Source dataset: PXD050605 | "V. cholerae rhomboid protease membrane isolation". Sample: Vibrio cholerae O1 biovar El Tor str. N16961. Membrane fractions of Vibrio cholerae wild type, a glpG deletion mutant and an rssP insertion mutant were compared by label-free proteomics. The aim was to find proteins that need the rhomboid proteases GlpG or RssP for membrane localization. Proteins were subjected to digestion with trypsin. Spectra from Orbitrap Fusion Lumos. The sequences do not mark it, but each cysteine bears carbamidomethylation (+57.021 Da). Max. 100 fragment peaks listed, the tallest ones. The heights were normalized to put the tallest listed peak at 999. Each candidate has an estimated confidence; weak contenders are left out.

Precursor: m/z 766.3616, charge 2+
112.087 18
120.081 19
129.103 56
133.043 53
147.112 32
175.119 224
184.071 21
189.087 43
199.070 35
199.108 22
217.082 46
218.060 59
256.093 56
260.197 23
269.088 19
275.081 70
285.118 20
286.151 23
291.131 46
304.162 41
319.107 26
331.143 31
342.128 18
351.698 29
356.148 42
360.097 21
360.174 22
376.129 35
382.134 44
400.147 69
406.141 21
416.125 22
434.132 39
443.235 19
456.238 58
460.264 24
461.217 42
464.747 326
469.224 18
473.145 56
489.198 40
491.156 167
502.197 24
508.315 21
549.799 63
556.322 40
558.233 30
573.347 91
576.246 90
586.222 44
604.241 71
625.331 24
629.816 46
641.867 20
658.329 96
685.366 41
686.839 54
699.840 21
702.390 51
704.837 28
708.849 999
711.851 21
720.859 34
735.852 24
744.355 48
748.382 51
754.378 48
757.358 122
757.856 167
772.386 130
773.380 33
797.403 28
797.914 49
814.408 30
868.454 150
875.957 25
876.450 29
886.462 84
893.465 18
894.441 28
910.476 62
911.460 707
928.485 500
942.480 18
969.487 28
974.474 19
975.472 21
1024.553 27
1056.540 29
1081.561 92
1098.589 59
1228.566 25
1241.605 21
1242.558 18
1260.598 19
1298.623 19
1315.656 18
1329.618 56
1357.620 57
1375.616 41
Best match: DTGCGIPEEIRER
Match confidence: 0.50
Alternative assignments: DTGCGIPEELRER, 0.50
I/L variants: identical fragment masses.
Neutral mass: 1530.709 Da
Explained peaks (top candidate): 708.849: y12++; 911.460: y7-NH3+; 928.485: y7+; 464.747: y7++; 175.119: y1+; 491.156: b5+; 757.856: precursor-NH3++; 757.358: precursor-H2O++; 658.329: y11++; 1081.561: y9-NH3+; 573.347: y4+; 576.246: a6+; 604.241: b6+; 275.081: int. GCG; 549.799: y9++; 910.476: y7-H2O+; 1098.589: y9+; 218.060: int. GC; 456.238: y7-NH3++; 1357.620: b12+; 473.145: b5-H2O+; 256.093: b3-H2O+; 1329.618: a12+; 133.043: imm C(cam); 702.390: y5+; 754.378: int. PEEIRE; 629.816: y10++; 217.082: b2+; 189.087: a2+; 356.148: int. PEE; 685.366: y5-NH3+; 304.162: y2+; 556.322: y4-NH3+; 434.132: b4+; 376.129: int. TGCG; 199.070: b2-H2O+; 331.143: int. CGI; 814.408: y6-NH3+; 1024.553: y8-NH3+; 319.107: int. TGC; 1228.566: b11+; 625.331: int. PEEIR; 460.264: y3+; 286.151: y2-H2O+; 416.125: b4-H2O+; 699.840: y12-H2O++; 406.141: a4+; 1241.605: y10-NH3+; 1298.623: y11-NH3+; 443.235: y3-NH3+; 112.087: imm R-NH3; 1315.656: y11+